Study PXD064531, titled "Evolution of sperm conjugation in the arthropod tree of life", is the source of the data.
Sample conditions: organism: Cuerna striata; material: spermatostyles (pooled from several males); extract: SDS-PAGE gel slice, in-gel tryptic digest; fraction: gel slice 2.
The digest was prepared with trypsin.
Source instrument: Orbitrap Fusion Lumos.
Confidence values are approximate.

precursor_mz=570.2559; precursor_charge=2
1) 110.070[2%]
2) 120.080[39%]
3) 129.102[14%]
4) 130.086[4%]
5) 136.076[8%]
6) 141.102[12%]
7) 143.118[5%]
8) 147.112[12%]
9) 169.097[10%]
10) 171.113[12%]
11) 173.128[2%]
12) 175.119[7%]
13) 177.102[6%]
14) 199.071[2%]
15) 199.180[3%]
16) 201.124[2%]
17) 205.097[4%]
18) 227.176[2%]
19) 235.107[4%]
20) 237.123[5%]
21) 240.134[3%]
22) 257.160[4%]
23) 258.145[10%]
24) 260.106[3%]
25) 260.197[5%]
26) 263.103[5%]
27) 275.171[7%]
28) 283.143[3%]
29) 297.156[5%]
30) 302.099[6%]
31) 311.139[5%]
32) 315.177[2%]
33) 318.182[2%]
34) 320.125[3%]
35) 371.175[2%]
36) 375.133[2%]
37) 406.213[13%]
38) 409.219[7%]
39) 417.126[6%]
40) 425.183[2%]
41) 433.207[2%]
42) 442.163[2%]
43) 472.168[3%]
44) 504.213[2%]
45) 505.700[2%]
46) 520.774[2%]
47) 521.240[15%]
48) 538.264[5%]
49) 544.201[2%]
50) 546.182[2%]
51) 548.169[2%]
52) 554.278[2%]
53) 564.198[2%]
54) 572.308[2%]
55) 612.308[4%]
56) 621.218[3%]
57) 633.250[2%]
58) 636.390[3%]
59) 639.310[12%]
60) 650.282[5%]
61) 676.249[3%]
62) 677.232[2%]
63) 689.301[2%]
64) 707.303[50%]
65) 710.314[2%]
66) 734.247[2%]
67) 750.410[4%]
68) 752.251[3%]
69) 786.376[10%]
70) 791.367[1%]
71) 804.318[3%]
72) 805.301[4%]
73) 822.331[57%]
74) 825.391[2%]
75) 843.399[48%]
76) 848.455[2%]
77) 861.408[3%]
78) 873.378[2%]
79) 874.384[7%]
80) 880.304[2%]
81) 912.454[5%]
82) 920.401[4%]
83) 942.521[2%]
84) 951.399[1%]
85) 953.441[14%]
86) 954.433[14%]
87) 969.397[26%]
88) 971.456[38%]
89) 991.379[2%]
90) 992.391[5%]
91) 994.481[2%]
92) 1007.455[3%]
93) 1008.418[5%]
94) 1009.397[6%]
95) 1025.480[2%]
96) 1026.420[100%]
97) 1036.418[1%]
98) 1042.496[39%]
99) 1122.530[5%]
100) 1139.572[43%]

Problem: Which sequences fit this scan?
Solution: IGFDGEDMQK [0.99]

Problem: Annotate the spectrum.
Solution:
1026.42  y9
822.33  y7
707.30  y6
120.08  imm F
969.40  y8
521.24  y4
129.10  y1-H2O
406.21  y3
171.11  b2
147.11  y1
258.15  y2-NH3
275.17  y2
177.10  int. GF-CO
1009.40  y9-NH3
302.10  int. DGE
417.13  int. DGED
143.12  a2
650.28  y5
1008.42  y9-H2O
263.10  int. FD
257.16  y2-H2O
130.09  y1-NH3
235.11  int. FD-CO
205.10  int. GF
805.30  y7-NH3
320.13  int. GFD
260.11  int. MQ
804.32  y7-H2O
633.25  y5-NH3
504.21  y4-NH3
433.21  b4
318.18  b3
375.13  int. DMQ

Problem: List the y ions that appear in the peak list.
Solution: y1, y2, y3, y4, y5, y6, y7, y8 and y9.